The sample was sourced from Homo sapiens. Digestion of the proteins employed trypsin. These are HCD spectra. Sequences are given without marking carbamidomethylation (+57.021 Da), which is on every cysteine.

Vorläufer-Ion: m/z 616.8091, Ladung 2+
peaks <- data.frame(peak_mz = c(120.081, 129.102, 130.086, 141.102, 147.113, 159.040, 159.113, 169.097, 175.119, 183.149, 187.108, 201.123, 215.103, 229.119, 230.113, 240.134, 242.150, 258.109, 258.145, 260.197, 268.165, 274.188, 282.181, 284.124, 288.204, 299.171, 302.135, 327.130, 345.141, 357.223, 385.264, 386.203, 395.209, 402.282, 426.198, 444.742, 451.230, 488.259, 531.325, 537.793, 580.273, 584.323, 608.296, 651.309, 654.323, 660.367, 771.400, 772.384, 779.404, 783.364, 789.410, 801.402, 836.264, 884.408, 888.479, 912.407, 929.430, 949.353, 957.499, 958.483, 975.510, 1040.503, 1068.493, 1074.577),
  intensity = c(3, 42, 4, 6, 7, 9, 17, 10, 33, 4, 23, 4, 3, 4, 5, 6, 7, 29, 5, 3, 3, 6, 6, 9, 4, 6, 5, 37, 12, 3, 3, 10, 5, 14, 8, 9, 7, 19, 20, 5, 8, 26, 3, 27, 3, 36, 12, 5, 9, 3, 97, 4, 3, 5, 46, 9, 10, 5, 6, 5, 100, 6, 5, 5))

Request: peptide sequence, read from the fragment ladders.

The neutral mass is 1231.604 Da for the 2+ precursor at m/z 616.8091.

y ladder from the C-terminus, baseline water + proton = 19.018:
y1 175.119: +156.101 = R
y2 274.188: +99.069 = V
y3 402.282: +128.094 = K
y4 531.325: +129.043 = E
y5 660.367: +129.042 = E
y6 789.410: +129.043 = E
y7 888.479: +99.069 = V
y8 975.510: +87.031 = S
y9 1074.577: +99.067 = V
Subtract the last y ion from the whole peptide (MH+): 158.03 = D with the terminal +43.01

b ions: N-terminus first, starting mass one proton (1.007):
b1 159.040: +158.033 = D with the terminal +43.01
b2 258.109: +99.069 = V
b3 345.141: +87.032 = S

Answer: the peptide is (carb)-DVSVEEEKVR, with calculated mass 1231.604 Da.

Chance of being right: 0.99
Annotation: 175.119: y1, 274.188: y2, 402.282: y3, 531.325: y4, 660.367: y5, 789.410: y6, 395.209: y6++, 888.479: y7, 444.742: y7++, 975.510: y8, 488.259: y8++, 1074.577: y9, 537.793: y9++, 159.040: b1, 258.109: b2, 345.141: b3, 771.400: y6-H2O, 772.384: y6-NH3, 386.203: y6-H2O++, 957.499: y8-H2O, 958.483: y8-NH3, 327.130: b3-H2O, 426.198: b4-H2O, 230.113: a2, 608.296: p-NH3++, 159.113: internal VS-CO, 169.097: internal VS-H2O, 187.108: internal VS, 201.123: internal VE-CO, 229.119: internal VE, 240.134: internal EK-H2O, 258.145: internal EK